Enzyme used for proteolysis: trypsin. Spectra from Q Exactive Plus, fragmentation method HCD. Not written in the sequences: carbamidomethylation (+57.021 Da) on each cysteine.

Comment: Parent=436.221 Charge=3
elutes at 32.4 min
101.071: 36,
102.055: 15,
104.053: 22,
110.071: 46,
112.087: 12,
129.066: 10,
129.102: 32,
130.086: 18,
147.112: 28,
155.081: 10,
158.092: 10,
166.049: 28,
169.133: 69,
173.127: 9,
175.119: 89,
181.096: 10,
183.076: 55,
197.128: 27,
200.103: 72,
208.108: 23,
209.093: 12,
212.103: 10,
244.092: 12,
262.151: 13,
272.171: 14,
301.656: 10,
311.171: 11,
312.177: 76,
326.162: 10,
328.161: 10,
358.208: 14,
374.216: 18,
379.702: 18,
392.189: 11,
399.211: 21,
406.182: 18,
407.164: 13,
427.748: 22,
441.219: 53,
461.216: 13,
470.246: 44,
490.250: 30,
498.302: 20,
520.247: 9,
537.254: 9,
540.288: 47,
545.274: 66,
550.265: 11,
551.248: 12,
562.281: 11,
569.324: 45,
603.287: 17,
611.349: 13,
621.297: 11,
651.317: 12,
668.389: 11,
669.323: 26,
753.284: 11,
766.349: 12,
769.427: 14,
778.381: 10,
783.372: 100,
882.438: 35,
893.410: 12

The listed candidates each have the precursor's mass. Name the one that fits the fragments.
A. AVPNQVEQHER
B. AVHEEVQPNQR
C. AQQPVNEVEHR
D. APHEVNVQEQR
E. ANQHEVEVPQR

Select C (AQQPVNEVEHR). Matched b and y ions by option: 3 for A, 1 for B, 11 for C, 1 for D and 1 for E.

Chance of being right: 99%
Peak identities:
y6: 783.372
y1: 175.119
y2: 312.177
b2: 200.103
internal PV-CO: 169.133
y9-H2O^2+: 545.274
b2-NH3: 183.076
y3: 441.219
y4: 540.288
imm H: 110.071
imm Q: 101.071
y7: 882.438
y8^2+: 490.250
internal PV: 197.128
y5: 669.323
imm E: 102.055
y6-NH3: 766.349
internal NE: 244.092
y5-H2O: 651.317
imm R-NH3: 112.087
b6-NH3: 621.297
y6^2+: 392.189
internal PVN: 311.171
b3: 328.161
y1-NH3: 158.092
y5-H2O^2+: 326.162